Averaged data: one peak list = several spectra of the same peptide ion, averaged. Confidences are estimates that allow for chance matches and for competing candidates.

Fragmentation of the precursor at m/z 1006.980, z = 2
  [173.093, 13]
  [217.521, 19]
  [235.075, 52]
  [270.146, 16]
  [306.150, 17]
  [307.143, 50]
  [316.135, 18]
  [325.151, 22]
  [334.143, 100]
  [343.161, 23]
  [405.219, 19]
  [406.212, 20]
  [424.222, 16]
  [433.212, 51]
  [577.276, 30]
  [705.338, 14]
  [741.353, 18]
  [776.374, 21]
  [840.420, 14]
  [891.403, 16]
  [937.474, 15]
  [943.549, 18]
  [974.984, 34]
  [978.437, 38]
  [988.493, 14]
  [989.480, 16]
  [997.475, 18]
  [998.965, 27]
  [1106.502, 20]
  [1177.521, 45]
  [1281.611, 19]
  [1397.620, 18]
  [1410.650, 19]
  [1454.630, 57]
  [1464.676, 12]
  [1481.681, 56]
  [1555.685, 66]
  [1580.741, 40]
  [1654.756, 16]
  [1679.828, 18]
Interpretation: MS(ox)VVVAENTEHH(ox)QLVC(cam)K
ID confidence: 0.50
Other contenders: MS(ox)VVVAENTEH(ox)HQLVC(cam)K (0.50)
Protein match: Magnesium-transporting ATPase, P-type 1 (mgtA, P0ABB8)
Protein positions: 452-468
Fragment ions (top candidate): [(307.14, "y_2"), (406.21, "y_3"), (937.47, "y_7"), (1281.61, "y_10"), (1410.65, "y_11"), (1481.68, "y_12"), (741.35, "y_12++"), (1580.74, "y_13"), (1679.83, "y_14"), (840.42, "y_14++"), (235.08, "b_2"), (334.14, "b_3"), (433.21, "b_4"), (1464.68, "y_12-NH3"), (316.14, "b_3-H2O"), (306.15, "a_3"), (405.22, "a_4")]

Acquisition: Origin (species): Escherichia coli. Fragmentation mode: HCD.